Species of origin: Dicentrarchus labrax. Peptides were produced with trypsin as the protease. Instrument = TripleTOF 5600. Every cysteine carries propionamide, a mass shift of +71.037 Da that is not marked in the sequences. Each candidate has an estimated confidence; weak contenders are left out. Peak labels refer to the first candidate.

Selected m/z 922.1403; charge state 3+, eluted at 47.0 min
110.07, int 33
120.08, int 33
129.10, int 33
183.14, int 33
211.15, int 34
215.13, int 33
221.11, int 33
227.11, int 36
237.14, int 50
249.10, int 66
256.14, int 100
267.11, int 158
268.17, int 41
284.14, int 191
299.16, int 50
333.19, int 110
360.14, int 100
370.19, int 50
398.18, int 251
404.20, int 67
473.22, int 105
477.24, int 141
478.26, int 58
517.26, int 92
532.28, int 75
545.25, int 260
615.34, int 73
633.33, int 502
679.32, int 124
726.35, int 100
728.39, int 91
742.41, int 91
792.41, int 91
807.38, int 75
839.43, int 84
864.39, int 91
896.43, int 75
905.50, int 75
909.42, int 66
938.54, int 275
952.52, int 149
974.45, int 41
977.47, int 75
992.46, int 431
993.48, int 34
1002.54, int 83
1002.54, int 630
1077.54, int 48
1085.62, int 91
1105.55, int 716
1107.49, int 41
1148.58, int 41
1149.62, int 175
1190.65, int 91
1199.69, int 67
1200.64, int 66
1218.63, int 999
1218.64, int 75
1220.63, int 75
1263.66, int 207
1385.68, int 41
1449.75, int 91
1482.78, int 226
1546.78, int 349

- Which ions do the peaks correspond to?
  1218.63 b11 | 1105.55 b10 | 1002.54 y8 | 633.33 b6 | 992.46 b9 | 1546.78 y12 | 545.25 internal-PWNF | 398.18 internal-PWN | 1263.66 y10 | 1149.62 y9 | 267.11 b2 | 477.24 b4 | 679.32 y5 | 333.19 y2 | 473.22 internal-CGQI | 360.14 internal-CGQ | 792.41 y6 | 864.39 b8 | 1085.62 y9-CH4SO | 1449.75 y11 | 807.38 b7 | 905.50 y7 | 532.28 y4 | 615.34 b6-H2O | 249.10 b2-H2O | 1200.64 b11-H2O | 974.45 b9-H2O | 129.10 y1-H2O | 110.07 imm H | 120.08 imm F

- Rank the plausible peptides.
  1) HEPIGVCGQIIPWNFPLLM(ox)QAWK (confidence 0.99)

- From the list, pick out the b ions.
  b2, b4, b6, b7, b8, b9, b10 and b11.

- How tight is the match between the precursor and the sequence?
  The expected m/z is 922.1416, making the error -1.4 ppm.

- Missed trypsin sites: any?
  No.